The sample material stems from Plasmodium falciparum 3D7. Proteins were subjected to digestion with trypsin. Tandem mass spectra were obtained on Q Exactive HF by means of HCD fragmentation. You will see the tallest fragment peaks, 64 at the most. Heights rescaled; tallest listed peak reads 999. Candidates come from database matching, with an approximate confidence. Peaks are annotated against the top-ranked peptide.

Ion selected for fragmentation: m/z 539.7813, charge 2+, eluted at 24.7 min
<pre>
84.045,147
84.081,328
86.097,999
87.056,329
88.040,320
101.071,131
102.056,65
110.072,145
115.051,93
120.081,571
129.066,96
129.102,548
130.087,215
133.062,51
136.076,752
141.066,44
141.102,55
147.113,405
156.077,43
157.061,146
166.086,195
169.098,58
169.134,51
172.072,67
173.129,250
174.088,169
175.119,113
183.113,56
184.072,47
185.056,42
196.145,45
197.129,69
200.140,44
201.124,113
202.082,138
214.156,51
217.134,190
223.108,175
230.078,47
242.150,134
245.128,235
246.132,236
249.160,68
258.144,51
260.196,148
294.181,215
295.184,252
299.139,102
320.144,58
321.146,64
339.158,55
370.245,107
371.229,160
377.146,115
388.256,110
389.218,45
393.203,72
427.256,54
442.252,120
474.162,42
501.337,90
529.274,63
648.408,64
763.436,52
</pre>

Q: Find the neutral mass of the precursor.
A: 1077.548 Da, the result of (m/z minus 1.00728) times 2.

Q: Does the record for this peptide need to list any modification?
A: No, nothing to report.

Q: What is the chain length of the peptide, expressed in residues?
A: 9 residues in total.

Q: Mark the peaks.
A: {"84.045": "Q-NH3 immonium", "84.081": "K-NH3 immonium", "86.097": "L/I immonium", "87.056": "a1", "88.040": "D immonium", "101.071": "Q immonium", "120.081": "F immonium", "129.102": "y1-H2O", "130.087": "y1-NH3", "147.113": "y1", "174.088": "a2", "184.072": "b2-H2O", "185.056": "b2-NH3", "202.082": "b2", "260.196": "y2", "370.245": "y3-H2O", "371.229": "y3-NH3", "377.146": "internal NDF", "388.256": "y3", "389.218": "internal FIQ", "501.337": "y4", "648.408": "y5", "763.436": "y6"}

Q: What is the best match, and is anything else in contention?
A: NSNDFIQIK
Confidence in the match: almost certain

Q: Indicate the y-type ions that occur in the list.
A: y1, y2, y3, y4, y5 and y6.

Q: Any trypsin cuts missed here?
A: The peptide contains none.